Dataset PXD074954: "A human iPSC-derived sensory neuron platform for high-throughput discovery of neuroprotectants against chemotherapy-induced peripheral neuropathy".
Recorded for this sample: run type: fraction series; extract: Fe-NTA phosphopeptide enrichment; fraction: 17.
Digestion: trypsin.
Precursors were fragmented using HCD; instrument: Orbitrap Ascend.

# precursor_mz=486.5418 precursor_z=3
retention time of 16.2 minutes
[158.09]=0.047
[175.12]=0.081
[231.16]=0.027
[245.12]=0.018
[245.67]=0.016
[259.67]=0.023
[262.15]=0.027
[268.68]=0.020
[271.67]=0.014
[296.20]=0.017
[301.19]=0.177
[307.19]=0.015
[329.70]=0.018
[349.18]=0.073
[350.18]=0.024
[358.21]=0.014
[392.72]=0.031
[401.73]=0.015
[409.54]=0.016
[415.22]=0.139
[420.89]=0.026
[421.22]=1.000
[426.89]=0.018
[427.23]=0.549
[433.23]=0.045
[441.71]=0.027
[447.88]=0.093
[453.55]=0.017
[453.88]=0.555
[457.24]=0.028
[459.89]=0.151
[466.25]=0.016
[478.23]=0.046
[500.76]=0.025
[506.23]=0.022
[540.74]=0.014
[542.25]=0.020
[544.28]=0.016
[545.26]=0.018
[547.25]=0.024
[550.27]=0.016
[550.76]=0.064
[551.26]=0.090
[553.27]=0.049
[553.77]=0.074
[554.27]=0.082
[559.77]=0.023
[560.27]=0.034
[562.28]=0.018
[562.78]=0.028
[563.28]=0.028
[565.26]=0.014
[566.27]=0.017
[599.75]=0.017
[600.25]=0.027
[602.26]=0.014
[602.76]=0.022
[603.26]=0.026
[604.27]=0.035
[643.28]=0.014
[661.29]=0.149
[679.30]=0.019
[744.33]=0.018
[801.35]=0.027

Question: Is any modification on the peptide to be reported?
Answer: Yes, record a TMTpro tag on the N-terminus, phosphorylation on T3 and phosphorylation on S6.

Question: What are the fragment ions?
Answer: 175.12 y1 +R, 262.15 y2 +S, 349.18 y3 +S, 478.23 y4 +E, 231.16 b1^2 +[TMTpro]-R, 259.67 b2^2 +G, 350.18 b3^2 +T[Phospho], 158.09 y1-17, 245.12 y2-17, 547.25 y5-98, 604.27 y6-98, 661.29 y7-98, 301.19 b3-98^2, 329.70 b4-98^2, 358.21 b5-98^2, 441.71 b6-98^2, 506.23 b7-98^2, 453.88 precursor-98^3

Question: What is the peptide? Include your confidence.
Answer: [TMTpro]-RGT[Phospho]GGS[Phospho]ESSR
Match confidence: 0.99

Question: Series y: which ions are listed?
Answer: y1, y2, y3 and y4.

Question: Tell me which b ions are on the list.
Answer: b1, b2 and b3.

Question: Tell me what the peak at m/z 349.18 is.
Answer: For m/z 349.18, the assignment is y3: the last 3 residues (SSR), charge 1+.